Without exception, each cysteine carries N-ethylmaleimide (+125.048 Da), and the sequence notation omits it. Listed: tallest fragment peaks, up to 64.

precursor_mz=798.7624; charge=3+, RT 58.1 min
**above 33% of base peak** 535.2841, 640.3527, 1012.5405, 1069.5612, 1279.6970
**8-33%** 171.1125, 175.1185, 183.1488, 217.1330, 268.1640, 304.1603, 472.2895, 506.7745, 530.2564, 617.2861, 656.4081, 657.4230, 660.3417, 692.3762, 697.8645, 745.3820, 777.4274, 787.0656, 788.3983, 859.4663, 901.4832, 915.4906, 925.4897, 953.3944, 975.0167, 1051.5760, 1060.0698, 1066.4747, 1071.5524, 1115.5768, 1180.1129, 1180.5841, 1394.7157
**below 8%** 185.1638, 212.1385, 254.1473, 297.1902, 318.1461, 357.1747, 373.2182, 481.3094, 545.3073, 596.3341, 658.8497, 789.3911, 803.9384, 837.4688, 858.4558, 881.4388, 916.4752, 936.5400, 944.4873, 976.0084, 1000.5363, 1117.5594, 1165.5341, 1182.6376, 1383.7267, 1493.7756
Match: KM(+15.99)GLVDQLVDPLGPGIKSPEER
Confidence: confident
Other contenders: none in contention
Elemental formula: C104H176N28O34S
Calculated monoisotopic mass: 2393.2624 Da
Precursor error: +1.2 ppm
Intensity explained: 76%
Bond coverage: 18 of 21
Precursor neutral mass: 2393.265 Da
Fragment ions:
* 171.1125 = GL internal
* 175.1185 = y1
* 212.1385 = b2-CH4SO
* 268.1640 = PLG internal
* 304.1603 = y2
* 318.1461 = M(+15.99)GL internal
* 357.1747 = DQL internal
* 481.3094 = b5-CH4SO
* 506.7745 = y9^2
* 530.2564 = y4
* 535.2841 = y10^2
* 545.3073 = b5
* 617.2861 = y5
* 640.3527 = y12^2
* 660.3417 = b6
* 697.8645 = y13^2
* 745.3820 = y6
* 777.4274 = precursor-CH4SO^3
* 788.3983 = b7
* 803.9384 = y15^2
* 858.4558 = y7
* 859.4663 = y16-NH3^2
* 901.4832 = b8
* 915.4906 = y8
* 916.4752 = y17-H2O^2
* 925.4897 = y17^2
* 975.0167 = y18^2
* 1000.5363 = b9
* 1012.5405 = y9
* 1051.5760 = b10-CH4SO
* 1060.0698 = y20^2
* 1069.5612 = y10
* 1115.5768 = b10
* 1182.6376 = y11
* 1279.6970 = y12
* 1394.7157 = y13
* 1493.7756 = y14

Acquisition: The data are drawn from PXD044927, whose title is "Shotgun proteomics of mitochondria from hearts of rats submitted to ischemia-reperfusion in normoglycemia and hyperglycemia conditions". Derived from Rattus norvegicus. Conditions of this sample: material: cardiac mitochondria; treatment: ex vivo ischemia-reperfusion; medium: hyperglycemic Krebs-Henseleit buffer. Digested with trypsin. Which instrument? Q Exactive HF.